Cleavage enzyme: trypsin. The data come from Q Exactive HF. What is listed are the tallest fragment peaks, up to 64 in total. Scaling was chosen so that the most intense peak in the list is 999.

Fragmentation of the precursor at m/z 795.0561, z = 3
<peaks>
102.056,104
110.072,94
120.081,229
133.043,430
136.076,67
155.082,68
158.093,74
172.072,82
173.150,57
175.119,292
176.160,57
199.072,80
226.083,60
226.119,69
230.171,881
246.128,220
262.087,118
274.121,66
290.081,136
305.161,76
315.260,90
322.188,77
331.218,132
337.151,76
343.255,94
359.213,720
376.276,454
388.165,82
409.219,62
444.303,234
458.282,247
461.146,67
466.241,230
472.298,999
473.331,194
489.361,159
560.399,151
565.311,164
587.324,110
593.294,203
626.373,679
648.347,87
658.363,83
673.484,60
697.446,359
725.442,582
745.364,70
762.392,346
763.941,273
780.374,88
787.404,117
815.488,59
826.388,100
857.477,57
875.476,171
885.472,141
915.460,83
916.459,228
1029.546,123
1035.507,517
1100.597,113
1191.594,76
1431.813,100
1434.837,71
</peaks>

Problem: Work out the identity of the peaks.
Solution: 175.12 = y1 | 322.19 = y2 | 409.22 = y3 | 466.24 = y4 | 565.31 = y5 | 826.39 = y7 | 359.21 = b1 | 472.30 = b2 | 626.37 = b4 | 725.44 = b5 | 885.47 = b6 | 158.09 = y1-NH3 | 305.16 = y2-NH3 | 648.35 = y6-CH4SO | 762.39 = y7-CH4SO | 875.48 = y8-CH4SO | 1035.51 = y9-CH4SO | 1191.59 = y11-CH4SO | 331.22 = a1 | 444.30 = a2 | 697.45 = a5 | 857.48 = a6 | 388.17 = int C(cam)IN | 461.15 = int C(cam)ENG | 102.06 = immonium E | 120.08 = immonium F | 133.04 = immonium C(cam) | 230.17 = tag ion

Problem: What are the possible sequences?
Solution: (tmt)-EIPGVC(cam)ENGVC(cam)INM(ox)VGSFR 99%
Likely co-fragmented peptide: (tmt)-LDEAEQLALK(tmt), charge 2, m/z 794.48; its peaks: 376.28 = y1 | 458.28 = b2 | 489.36 = y2 | 560.40 = y3 | 587.32 = b3 | 658.36 = b4 | 673.48 = y4 | 787.40 = b5 | 915.46 = b6